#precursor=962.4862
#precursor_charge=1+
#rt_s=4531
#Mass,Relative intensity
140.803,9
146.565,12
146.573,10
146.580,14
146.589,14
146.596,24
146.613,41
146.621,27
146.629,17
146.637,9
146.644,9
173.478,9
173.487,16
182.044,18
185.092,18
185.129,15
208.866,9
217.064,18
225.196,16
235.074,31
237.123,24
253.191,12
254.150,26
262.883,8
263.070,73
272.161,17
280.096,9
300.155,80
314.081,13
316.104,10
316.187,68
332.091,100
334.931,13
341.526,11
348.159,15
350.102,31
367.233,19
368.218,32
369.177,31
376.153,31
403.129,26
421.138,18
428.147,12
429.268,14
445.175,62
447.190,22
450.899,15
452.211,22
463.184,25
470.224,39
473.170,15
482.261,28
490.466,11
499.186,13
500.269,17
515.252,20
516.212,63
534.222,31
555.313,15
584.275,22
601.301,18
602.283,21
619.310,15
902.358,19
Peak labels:
  316.19 y3 +PSL
  429.27 y4 +L
  185.13 b2 +AL
  300.16 b3 +D
  447.19 b4 +M[Oxidation]
  534.22 b5 +S
  470.22 b5-CH4SO
  516.21 b5-H2O
  272.16 a3
  332.09 internal-DM[Oxidation]S-H2O
  348.16 internal-M[Oxidation]SL
  350.10 internal-DM[Oxidation]S
  376.15 internal-LDM[Oxidation]
  463.18 internal-LDM[Oxidation]S
ID: ALDM[Oxidation]SLPSL (prob. 0.99)
Molecular formula: C41H71N9O15S | Intensity explained: 36% | Cleavages seen: 5 of 8 | Protein match: Tyrosine-protein phosphatase non-receptor type 13 (PTPN13, Q12923) | Position in protein: 1950-1958 | Precursor neutral mass: 961.479 Da | Order not shown by the fragments: A1-L2, P7-L9

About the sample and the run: Taxonomy: Homo sapiens. Recorded for this sample: run type: fraction series; strain: SK-N-MC expressing HLA-A*02:01; material: cells; health: Ewing sarcoma; treatment: untreated; extract: HLA class I peptides (bb7.2 immunoprecipitation); fraction: 8. Undigested sample; no protease applied. The mass spectrometer was Orbitrap Fusion.